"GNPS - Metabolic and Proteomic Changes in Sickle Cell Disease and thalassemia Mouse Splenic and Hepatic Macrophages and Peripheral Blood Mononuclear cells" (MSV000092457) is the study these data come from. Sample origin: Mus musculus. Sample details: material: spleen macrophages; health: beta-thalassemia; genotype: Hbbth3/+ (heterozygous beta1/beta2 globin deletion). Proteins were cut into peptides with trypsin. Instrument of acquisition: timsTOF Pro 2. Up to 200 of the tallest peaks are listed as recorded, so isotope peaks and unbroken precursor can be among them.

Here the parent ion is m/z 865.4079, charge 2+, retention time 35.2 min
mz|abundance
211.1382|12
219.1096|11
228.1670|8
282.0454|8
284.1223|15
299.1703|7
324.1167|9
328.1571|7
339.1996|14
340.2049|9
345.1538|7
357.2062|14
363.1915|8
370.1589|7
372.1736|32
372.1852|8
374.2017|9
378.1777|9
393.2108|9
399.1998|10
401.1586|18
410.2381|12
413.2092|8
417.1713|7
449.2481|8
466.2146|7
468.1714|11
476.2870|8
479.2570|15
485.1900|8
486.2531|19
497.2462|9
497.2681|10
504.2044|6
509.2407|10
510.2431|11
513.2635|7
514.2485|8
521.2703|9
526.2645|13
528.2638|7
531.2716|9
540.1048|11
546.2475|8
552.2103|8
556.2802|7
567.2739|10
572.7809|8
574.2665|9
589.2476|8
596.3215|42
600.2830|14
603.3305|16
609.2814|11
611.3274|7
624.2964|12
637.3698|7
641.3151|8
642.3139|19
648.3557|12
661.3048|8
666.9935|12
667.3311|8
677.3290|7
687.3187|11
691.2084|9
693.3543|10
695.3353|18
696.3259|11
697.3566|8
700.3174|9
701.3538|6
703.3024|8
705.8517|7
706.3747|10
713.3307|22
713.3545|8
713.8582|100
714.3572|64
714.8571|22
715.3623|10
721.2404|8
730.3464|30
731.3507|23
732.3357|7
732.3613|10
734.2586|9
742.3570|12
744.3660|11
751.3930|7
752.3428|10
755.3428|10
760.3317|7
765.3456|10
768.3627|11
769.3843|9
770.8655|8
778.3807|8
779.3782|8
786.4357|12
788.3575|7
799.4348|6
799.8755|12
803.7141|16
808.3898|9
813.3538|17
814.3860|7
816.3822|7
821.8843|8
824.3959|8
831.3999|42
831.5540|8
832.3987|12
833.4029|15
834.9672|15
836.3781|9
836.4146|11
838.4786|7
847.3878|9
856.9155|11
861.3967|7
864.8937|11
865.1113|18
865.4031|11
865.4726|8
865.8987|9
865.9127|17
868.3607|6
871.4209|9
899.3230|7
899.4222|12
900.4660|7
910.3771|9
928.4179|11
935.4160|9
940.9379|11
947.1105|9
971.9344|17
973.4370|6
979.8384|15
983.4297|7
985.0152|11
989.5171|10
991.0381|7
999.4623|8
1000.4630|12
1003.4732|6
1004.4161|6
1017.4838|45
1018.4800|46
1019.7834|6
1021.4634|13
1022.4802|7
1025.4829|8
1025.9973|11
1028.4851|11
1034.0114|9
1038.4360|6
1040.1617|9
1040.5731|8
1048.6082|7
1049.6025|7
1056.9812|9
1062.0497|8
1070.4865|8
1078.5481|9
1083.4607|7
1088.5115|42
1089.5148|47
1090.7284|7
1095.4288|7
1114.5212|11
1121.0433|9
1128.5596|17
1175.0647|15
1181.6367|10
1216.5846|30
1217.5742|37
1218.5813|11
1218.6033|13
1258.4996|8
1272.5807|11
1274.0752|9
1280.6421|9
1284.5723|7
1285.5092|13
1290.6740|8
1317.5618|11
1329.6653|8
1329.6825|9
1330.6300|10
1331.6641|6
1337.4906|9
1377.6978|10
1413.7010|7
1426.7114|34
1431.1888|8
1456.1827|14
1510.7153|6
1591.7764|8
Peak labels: y3+ at 363.1915, y4+ at 526.2645, y6+ at 730.3464, y7+ at 831.3999, y8+ at 1017.4838, y8++ at 509.2407, y9+ at 1088.5115, y10+ at 1216.5846, y11+ at 1329.6653, y12+ at 1426.7114, y12++ at 713.8582, y13++ at 778.3807, y14++ at 821.8843, b4+ at 401.1586, b5+ at 514.2485, b6+ at 642.3139, b7+ at 713.3545, b8+ at 899.4222, b9+ at 1000.4630, y6-NH3+ at 713.3307, y7-NH3+ at 814.3860, y8-H2O+ at 999.4623, y9-H2O+ at 1070.4865, y10-NH3++ at 600.2830, y13-H2O++ at 769.3843, b6-H2O+ at 624.2964, b7-H2O+ at 695.3353, b7-NH3+ at 696.3259, b9-NH3+ at 983.4297, a5+ at 486.2531, prec-NH3++ at 856.9155, int(PLQ) at 339.1996, int(WTG) at 345.1538, int(PLQA) at 410.2381, int(PLQAW) at 596.3215, y12++ iso1 at 714.3572, y12++ iso2 at 714.8571, y12++ iso3 at 715.3623, y6+ iso1 at 731.3507, y7+ iso1 at 832.3987, y8+ iso1 at 1018.4800, y9+ iso1 at 1089.5148
Rank 1: SSEPLQAWTGFYTSR
Confidence in the match: confident
Molecular formula: C78H112N20O25 | Precursor mass error: -5.5 ppm | Matched intensity: 37% | Cleavages seen: 11 of 14 | From protein: Epididymis-specific alpha-mannosidase (Man2b2, O54782) | Residues: 351-365 | Species: Mus musculus | Measured neutral mass: 1728.801 Da | Cleavage: one end was not made by the enzyme